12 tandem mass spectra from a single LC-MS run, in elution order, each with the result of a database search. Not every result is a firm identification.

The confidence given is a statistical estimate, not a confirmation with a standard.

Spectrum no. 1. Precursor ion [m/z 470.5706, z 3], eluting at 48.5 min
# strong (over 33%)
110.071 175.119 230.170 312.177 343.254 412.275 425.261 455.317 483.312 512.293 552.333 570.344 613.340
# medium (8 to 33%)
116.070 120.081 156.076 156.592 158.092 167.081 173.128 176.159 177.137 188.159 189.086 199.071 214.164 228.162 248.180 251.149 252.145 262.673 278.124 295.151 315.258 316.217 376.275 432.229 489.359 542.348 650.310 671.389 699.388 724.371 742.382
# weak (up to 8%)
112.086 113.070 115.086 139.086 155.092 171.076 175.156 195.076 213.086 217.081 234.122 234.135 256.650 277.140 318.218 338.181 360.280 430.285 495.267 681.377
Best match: (+229.16)-LS(+79.97)ASETSLHR
Confidence in the match: probable
Other candidates: (+229.16)-LSAS(+79.97)ETSLHR, unlikely
Cleavages seen: 8 of 9; Protein: Early endosome antigen 1 (EEA1, Q15075); Residues: 353-362; Order not fixed by the main ion series: S2-A3
Peak annotations for the first candidate: 175.119: y1 | 312.177: y2 | 156.592: y2++ | 425.261: y3 | 512.293: y4 | 256.650: y4++ | 613.340: y5 | 742.382: y6 | 277.140: y7+++ | 343.254: b1 | 158.092: y1-NH3 | 295.151: y2-NH3 | 495.267: y4-NH3 | 724.371: y6-H2O | 412.275: b2-H3PO4 | 483.312: b3-H3PO4 | 570.344: b4-H3PO4 | 650.310: b4-H2O | 699.388: b5-H3PO4 | 315.258: a1 | 171.076: internal TS-H2O | 189.086: internal TS | 199.071: internal SE-H2O | 217.081: internal SE | 251.149: internal LH | 338.181: internal SLH | 110.071: imm H | 112.086: imm R-NH3 | 230.170: tag ion

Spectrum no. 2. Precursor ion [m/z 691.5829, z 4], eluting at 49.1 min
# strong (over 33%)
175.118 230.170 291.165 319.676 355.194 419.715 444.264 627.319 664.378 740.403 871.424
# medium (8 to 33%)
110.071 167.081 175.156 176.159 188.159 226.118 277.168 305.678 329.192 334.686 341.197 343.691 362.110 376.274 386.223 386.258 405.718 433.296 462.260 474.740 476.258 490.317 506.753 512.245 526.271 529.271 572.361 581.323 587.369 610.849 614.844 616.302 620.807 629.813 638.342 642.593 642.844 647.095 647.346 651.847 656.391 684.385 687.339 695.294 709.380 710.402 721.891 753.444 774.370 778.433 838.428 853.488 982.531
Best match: (+229.16)-S(+79.97)RSGSS(+79.97)QELDVK(+229.16)PSASPQER
Confidence in the match: unlikely
Other candidates: (+229.16)-SRSGS(+79.97)S(+79.97)QELDVK(+229.16)PSASPQER, unlikely; (+229.16)-SRS(+79.97)GSS(+79.97)QELDVK(+229.16)PSASPQER, unlikely; (+229.16)-S(+79.97)RSGS(+79.97)SQELDVK(+229.16)PSASPQER, unlikely
Protein: Serine/arginine repetitive matrix protein 2 (SRRM2, Q9UQ35); Residues: 1537-1556
Peak annotations for the first candidate: 175.118: y1 | 529.271: y4 | 616.302: y5 | 687.339: y6 | 774.370: y7 | 871.424: y8 | 614.844: y9++ | 664.378: y10++ | 721.891: y11++ | 778.433: y12++ | 512.245: y4-NH3 | 343.691: b5-H3PO4++ | 230.170: tag ion

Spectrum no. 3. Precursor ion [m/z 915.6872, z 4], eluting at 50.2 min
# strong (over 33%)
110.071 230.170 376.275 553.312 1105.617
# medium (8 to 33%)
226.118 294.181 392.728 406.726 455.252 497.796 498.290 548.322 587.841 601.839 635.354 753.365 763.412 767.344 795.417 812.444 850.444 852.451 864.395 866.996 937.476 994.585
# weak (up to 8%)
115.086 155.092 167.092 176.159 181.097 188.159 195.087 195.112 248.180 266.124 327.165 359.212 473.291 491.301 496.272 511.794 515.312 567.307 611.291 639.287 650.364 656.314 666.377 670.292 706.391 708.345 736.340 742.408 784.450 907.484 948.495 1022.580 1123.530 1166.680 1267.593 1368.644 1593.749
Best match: (+229.16)-ERPAEPLT(+79.97)PPPSYGHQPQTGSGESSGASGDK(+229.16)
Confidence in the match: confident
Other candidates: none found
Cleavages seen: 17 of 30; Protein: Transforming growth factor beta-1-induced transcript 1 protein (TGFB1I1, O43294); Residues: 26-56; Order not fixed by the main ion series: P3-E5, T8-Q16, P17-Q18, G20-S21, G22-E23
Peak annotations: 376.275: y1 | 491.301: y2 | 548.322: y3 | 635.354: y4 | 706.391: y5 | 763.412: y6 | 850.444: y7 | 937.476: y8 | 1123.530: y10 | 1267.593: y12 | 1368.644: y13 | 1593.749: y15 | 359.212: b1 | 515.312: b2 | 812.444: b5 | 406.726: b5++ | 455.252: b6++ | 1022.580: b7 | 511.794: b7++ | 473.291: y2-H2O | 498.290: b2-NH3 | 666.377: b4-NH3 | 795.417: b5-NH3 | 1105.617: b8-H3PO4 | 553.312: b8-H3PO4++ | 601.839: b9-H3PO4++ | 650.364: b10-H3PO4++ | 742.408: b12-H3PO4++ | 852.451: b14-H3PO4++ | 784.450: a5 | 994.585: a7 | 167.092: internal GH-CO | 195.087: internal GH | 195.112: internal PP | 226.118: internal QP | 266.124: internal HQ | 327.165: internal PQT | 639.287: internal PPSYGH | 670.292: internal PSYGHQ | 110.071: imm H | 230.170: tag ion

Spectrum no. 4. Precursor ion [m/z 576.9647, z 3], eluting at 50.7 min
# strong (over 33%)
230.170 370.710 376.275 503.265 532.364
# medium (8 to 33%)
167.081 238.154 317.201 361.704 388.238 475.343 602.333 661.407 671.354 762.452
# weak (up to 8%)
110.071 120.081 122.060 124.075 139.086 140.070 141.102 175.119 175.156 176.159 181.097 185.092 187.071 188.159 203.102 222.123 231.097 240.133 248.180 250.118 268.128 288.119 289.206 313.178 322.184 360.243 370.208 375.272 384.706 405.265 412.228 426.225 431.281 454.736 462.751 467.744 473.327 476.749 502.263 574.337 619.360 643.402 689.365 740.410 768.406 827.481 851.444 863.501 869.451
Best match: (+229.16)-SADVS(+79.97)PTTEGVK(+229.16)
Confidence in the match: confident
Other candidates: none found
Cleavages seen: 10 of 11; Protein: Tripartite motif-containing protein 2 (TRIM2, Q9C040); Residues: 424-435; Order not fixed by the main ion series: S5-P6
Peak annotations: 376.275: y1 | 475.343: y2 | 532.364: y3 | 661.407: y4 | 762.452: y5 | 863.501: y6 | 317.201: b1 | 388.238: b2 | 503.265: b3 | 602.333: b4 | 671.354: b5-H3PO4 | 768.406: b6-H3PO4 | 869.451: b7-H3PO4 | 289.206: a1 | 360.243: a2 | 574.337: a4 | 185.092: internal TT-H2O | 187.071: internal AD | 203.102: internal TT | 231.097: internal TE | 288.119: internal TEG | 230.170: tag ion

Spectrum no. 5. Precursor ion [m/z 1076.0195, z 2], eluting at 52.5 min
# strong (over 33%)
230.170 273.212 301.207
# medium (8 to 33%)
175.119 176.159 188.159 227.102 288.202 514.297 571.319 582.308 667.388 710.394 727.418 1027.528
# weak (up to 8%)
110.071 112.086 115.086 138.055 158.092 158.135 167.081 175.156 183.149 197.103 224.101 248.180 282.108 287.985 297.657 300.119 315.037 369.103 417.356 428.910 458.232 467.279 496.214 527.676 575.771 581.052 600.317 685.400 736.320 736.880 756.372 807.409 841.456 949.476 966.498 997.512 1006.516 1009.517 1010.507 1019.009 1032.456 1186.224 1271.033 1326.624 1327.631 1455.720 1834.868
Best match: (+229.16)-APSDSSLGT(+79.97)PSDGRPELR
Confidence in the match: possible
Other candidates: (+229.16)-APSDS(+79.97)SLGTPSDGRPELR, unlikely; (+229.16)-APSDSS(+79.97)LGTPSDGRPELR, unlikely
Protein: Cdc42-interacting protein 4 (TRIP10, Q15642); Residues: 294-311
Peak annotations for the first candidate: 175.119: y1 | 288.202: y2 | 514.297: y4 | 727.418: y6 | 301.207: b1 | 600.317: b4 | 158.092: y1-NH3 | 710.394: y6-NH3 | 467.279: b3-H2O | 582.308: b4-H2O | 756.372: b6-H2O | 1027.528: b9-H3PO4 | 1326.624: b12-H3PO4 | 273.212: a1 | 227.102: internal PE | 282.108: internal PSD-H2O | 300.119: internal PSD | 112.086: imm R-NH3 | 230.170: tag ion | 1327.631: b12-H3PO4 M+1

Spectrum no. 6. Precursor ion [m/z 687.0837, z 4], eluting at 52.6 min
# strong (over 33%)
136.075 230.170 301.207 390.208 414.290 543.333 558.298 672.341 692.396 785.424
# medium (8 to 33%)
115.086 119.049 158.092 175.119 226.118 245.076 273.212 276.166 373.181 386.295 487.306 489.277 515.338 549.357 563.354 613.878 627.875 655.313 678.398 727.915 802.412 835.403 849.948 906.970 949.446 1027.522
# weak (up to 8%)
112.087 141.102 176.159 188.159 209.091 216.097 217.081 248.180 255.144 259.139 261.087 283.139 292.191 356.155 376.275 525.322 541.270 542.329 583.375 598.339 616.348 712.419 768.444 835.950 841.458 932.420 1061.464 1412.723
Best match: (+229.16)-AIEPQK(+229.16)EEADENYNS(+79.97)VNTR
Confidence in the match: confident
Other candidates: none found
Cleavages seen: 15 of 18; Protein: Syntaxin-4 (STX4, Q12846); Residues: 103-121; Order not fixed by the main ion series: P4-Q5, Y13-S15
Peak annotations: 175.119: y1 | 276.166: y2 | 390.208: y3 | 489.277: y4 | 301.207: b1 | 414.290: b2 | 543.333: b3 | 768.444: b5 | 563.354: b6++ | 627.875: b7++ | 692.396: b8++ | 727.915: b9++ | 785.424: b10++ | 849.948: b11++ | 906.970: b12++ | 158.092: y1-NH3 | 259.139: y2-NH3 | 373.181: y3-NH3 | 558.298: y5-H3PO4 | 672.341: y6-H3PO4 | 835.403: y7-H3PO4 | 949.446: y8-H3PO4 | 525.322: b3-H2O | 273.212: a1 | 386.295: a2 | 515.338: a3 | 216.097: internal NT | 217.081: internal DE-CO | 226.118: internal PQ | 245.076: internal DE | 487.306: internal K(+229.16)E | 583.375: internal PQK(+229.16) | 598.339: internal K(+229.16)EE-H2O | 616.348: internal K(+229.16)EE | 712.419: internal EPQK(+229.16) | 841.458: internal PQK(+229.16)EE | 112.087: imm R-NH3 | 136.075: imm Y | 230.170: tag ion

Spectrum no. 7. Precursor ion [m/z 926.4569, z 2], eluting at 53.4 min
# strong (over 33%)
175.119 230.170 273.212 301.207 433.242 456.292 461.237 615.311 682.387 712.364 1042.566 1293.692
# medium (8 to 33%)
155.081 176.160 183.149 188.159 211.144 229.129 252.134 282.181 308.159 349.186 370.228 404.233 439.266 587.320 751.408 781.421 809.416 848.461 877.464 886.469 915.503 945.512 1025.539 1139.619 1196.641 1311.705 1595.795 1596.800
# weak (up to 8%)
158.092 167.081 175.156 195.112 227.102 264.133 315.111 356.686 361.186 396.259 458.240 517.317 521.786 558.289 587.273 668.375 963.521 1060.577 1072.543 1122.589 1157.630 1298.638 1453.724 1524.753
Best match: (+229.16)-AC(+57.02)PGPPPPS(+79.97)PEPLAR
Confidence in the match: confident
Other candidates: none found
Cleavages seen: 9 of 14; Protein: Bcl-2-like protein 12 (BCL2L12, Q9HB09); Residues: 181-195; Order not fixed by the main ion series: P7-S9, P10-E11, P12-A14
Peak annotations: 175.119: y1 | 456.292: y4 | 682.387: y6 | 301.207: b1 | 461.237: b2 | 558.289: b3 | 615.311: b4 | 712.364: b5 | 809.416: b6 | 158.092: y1-NH3 | 229.129: y2-NH3 | 439.266: y4-NH3 | 751.408: y7-H3PO4 | 848.461: y8-H3PO4 | 945.512: y9-H3PO4 | 1042.566: y10-H3PO4 | 521.786: y10-H3PO4++ | 1139.619: y11-H3PO4 | 1196.641: y12-H3PO4 | 1293.692: y13-H3PO4 | 1453.724: y14-H3PO4 | 1072.543: b9-H3PO4 | 1298.638: b11-H3PO4 | 273.212: a1 | 433.242: a2 | 587.320: a4 | 781.421: a6 | 877.464: p-H3PO4++ | 155.081: internal PG | 183.149: internal PL-CO | 195.112: internal PP | 211.144: internal PL | 227.102: internal PE | 252.134: internal PGP | 282.181: internal PLA | 315.111: internal C(+57.02)PG | 349.186: internal PGPP | 230.170: tag ion

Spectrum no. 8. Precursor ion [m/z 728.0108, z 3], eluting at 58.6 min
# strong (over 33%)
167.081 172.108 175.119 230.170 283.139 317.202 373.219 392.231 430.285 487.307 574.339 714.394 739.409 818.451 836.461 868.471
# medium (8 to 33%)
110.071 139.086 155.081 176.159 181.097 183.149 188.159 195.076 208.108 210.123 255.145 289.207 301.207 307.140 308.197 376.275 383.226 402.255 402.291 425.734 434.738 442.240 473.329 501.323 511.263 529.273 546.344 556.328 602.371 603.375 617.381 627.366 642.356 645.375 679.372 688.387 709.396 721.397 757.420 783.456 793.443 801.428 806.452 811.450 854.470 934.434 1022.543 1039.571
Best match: (+229.16)-SLGSAS(+79.97)PGPGQPPLSS(+79.97)PTR
Confidence in the match: probable
Other candidates: none found
Cleavages seen: 8 of 18; Protein: Palmitoyltransferase ZDHHC5 (ZDHHC5, Q9C0B5); Residues: 679-697; Order not fixed by the main ion series: S6-Q11, P12-S16, P17-T18
Peak annotations: 175.119: y1 | 373.219: y3 | 934.434: y8 | 317.202: b1 | 430.285: b2 | 487.307: b3 | 574.339: b4 | 645.375: b5 | 442.240: y4-H3PO4 | 529.273: y5-H3PO4 | 642.356: y6-H3PO4 | 739.409: y7-H3PO4 | 836.461: y8-H3PO4 | 556.328: b4-H2O | 627.366: b5-H2O | 714.394: b6-H3PO4 | 811.450: b7-H3PO4 | 868.471: b8-H3PO4 | 1022.543: b10-H3PO4 | 289.207: a1 | 402.291: a2 | 546.344: a4 | 617.381: a5 | 155.081: internal PG | 283.139: internal PGQ | 308.197: internal PPL | 230.170: tag ion

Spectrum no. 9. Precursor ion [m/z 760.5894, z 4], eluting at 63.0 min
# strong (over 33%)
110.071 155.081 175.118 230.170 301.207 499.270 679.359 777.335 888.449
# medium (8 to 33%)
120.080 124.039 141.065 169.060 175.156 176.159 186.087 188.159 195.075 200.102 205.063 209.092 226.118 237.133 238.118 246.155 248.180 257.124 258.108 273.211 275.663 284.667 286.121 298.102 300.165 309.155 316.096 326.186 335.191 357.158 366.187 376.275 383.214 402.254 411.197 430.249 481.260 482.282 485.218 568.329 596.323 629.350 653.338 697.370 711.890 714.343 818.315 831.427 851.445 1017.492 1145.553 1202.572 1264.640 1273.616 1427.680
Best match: (+229.16)-AES(+79.97)PTPGM(+15.99)AQGMEPGAGQEGAMFVHAR
Confidence in the match: confident
Other candidates: none found
Cleavages seen: 14 of 26; Protein: Vacuolar fusion protein MON1 homolog A (MON1A, Q86VX9); Residues: 126-152; Order not fixed by the main ion series: S3-E13, P14-G15, A21-M22
Peak annotations: 175.118: y1 | 246.155: y2 | 383.214: y3 | 482.282: y4 | 629.350: y5 | 831.427: y7 | 888.449: y8 | 1017.492: y9 | 1145.553: y10 | 1202.572: y11 | 1273.616: y12 | 1427.680: y14 | 714.343: y14++ | 301.207: b1 | 430.249: b2 | 366.187: y3-NH3 | 499.270: b3-H3PO4 | 596.323: b4-H3PO4 | 697.370: b5-H3PO4 | 777.335: b5-H2O | 851.445: b7-H3PO4 | 273.211: a1 | 402.254: a2 | 155.081: internal PG | 186.087: internal QG | 200.102: internal AQ | 205.063: internal GM(+15.99) | 226.118: internal PGA | 237.133: internal VH | 257.124: internal AQG | 258.108: internal QE | 411.197: internal PGAGQ | 110.071: imm H | 120.080: imm F | 230.170: tag ion

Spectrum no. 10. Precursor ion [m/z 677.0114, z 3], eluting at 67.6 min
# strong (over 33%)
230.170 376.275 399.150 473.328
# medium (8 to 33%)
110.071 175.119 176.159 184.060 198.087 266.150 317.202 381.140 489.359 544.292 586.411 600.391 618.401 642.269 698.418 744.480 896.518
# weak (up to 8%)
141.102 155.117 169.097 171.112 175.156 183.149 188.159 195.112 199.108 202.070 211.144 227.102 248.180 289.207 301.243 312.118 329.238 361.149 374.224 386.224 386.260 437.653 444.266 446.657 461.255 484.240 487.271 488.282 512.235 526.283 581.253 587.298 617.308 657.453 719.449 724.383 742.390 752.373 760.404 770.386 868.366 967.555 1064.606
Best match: (+229.16)-SS(+79.97)TGPEPPAPTPLLAER
Confidence in the match: likely
Other candidates: (+229.16)-SST(+79.97)GPEPPAPTPLLAER, unlikely
Protein: Serine/arginine repetitive matrix protein 2 (SRRM2, Q9UQ35); Residues: 357-373
Peak annotations for the first candidate: 175.119: y1 | 488.282: y4 | 698.418: y6 | 896.518: y8 | 967.555: y9 | 1064.606: y10 | 317.202: b1 | 642.269: b4 | 868.366: b6 | 386.224: b2-H3PO4 | 487.271: b3-H3PO4 | 544.292: b4-H3PO4 | 770.386: b6-H3PO4 | 289.207: a1 | 230.170: tag ion

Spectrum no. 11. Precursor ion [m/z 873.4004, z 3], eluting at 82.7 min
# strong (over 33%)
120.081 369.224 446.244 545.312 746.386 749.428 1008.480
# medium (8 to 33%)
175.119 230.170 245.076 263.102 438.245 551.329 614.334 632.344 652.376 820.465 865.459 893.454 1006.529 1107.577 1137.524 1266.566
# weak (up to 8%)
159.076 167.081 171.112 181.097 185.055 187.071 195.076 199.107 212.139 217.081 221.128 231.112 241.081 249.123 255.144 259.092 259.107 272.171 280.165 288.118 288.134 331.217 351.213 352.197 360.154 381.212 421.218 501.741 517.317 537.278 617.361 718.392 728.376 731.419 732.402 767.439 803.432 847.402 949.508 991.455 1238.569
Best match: (+229.16)-TDVSNFDEEFTGEAPTLS(+79.97)PPR
Confidence in the match: confident
Other candidates: none found
Cleavages seen: 13 of 20; Protein: Serine/threonine-protein kinase N1 (PKN1, Q16512); Residues: 899-919; Order not fixed by the main ion series: F10-A14, P15-S18
Peak annotations: 175.119: y1 | 272.171: y2 | 369.224: y3 | 847.402: y7 | 331.217: b1 | 446.244: b2 | 545.312: b3 | 632.344: b4 | 746.386: b5 | 893.454: b6 | 1008.480: b7 | 1137.524: b8 | 1266.566: b9 | 255.144: y2-NH3 | 351.213: y3-H2O | 352.197: y3-NH3 | 438.245: y4-H3PO4 | 551.329: y5-H3PO4 | 652.376: y6-H3PO4 | 749.428: y7-H3PO4 | 820.465: y8-H3PO4 | 949.508: y9-H3PO4 | 1006.529: y10-H3PO4 | 1107.577: y11-H3PO4 | 614.334: b4-H2O | 728.376: b5-H2O | 991.455: b7-NH3 | 517.317: a3 | 718.392: a5 | 865.459: a6 | 1238.569: a9 | 159.076: internal TG | 171.112: internal PT-CO | 181.097: internal PT-H2O | 187.071: internal GE | 199.107: internal PT | 217.081: internal DE-CO | 221.128: internal FT-CO | 231.112: internal FT-H2O | 241.081: internal EE-H2O | 245.076: internal DE | 249.123: internal FT | 259.092: internal EE | 263.102: internal FD | 288.118: internal TGE | 120.081: imm F | 230.170: tag ion

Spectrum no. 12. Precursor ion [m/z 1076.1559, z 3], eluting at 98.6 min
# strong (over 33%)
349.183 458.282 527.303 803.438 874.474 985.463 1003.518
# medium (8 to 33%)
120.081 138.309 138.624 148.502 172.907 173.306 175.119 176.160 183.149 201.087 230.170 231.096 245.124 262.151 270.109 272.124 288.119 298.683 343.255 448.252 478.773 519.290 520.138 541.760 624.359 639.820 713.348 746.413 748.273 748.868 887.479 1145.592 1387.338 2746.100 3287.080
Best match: (+229.16)-LDS(+79.97)PPPS(+79.97)PITEASEAAEAAEAGNLAVSSR
Confidence in the match: probable
Other candidates: none found
Cleavages seen: 12 of 28; Protein: 182 kDa tankyrase-1-binding protein (TNKS1BP1, Q9C0C2); Residues: 492-520; Order not fixed by the main ion series: S3-E17, N23-L24
Peak annotations: 175.119: y1 | 262.151: y2 | 349.183: y3 | 448.252: y4 | 519.290: y5 | 746.413: y7 | 803.438: y8 | 874.474: y9 | 1003.518: y10 | 1145.592: y12 | 343.255: b1 | 458.282: b2 | 245.124: y2-NH3 | 527.303: b3-H3PO4 | 624.359: b4-H3PO4 | 985.463: b7-H3PO4 | 201.087: internal EA | 231.096: internal TE | 270.109: internal EAS-H2O | 272.124: internal EAA | 288.119: internal EAS | 230.170: tag ion

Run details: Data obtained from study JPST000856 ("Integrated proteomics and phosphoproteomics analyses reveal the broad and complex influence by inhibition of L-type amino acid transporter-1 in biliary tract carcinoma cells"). Species: Homo sapiens. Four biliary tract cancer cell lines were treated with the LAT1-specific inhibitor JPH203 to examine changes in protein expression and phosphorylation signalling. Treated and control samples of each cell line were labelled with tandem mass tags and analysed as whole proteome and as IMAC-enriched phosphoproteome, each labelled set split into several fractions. Recorded for this sample: strain: KKU-100; material: biliary tract cancer cells; extract: IMAC phosphopeptide enrichment. The protease used was trypsin. Acquisition was done on Q Exactive.